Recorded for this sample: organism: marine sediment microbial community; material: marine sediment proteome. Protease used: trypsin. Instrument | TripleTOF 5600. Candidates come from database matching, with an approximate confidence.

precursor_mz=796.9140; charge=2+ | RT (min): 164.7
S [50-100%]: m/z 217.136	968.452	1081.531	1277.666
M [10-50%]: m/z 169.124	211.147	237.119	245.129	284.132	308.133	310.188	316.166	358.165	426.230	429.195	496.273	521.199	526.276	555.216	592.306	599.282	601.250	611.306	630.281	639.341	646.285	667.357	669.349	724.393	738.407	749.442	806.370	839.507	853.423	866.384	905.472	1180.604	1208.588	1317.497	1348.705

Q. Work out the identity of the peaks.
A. 1081.531 is y9, 968.452 is y8, 1277.666 is y11, 217.136 is a2, 1348.705 is y12, 1180.604 is y10, 724.393 is y6, 429.195 is DEIA internal, 639.341 is y11²⁺, 611.306 is y5, 853.423 is y7, 245.129 is b2, 316.166 is b3

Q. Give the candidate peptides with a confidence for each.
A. MIAPVLDEIAETYK (secure)

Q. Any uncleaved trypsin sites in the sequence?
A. No.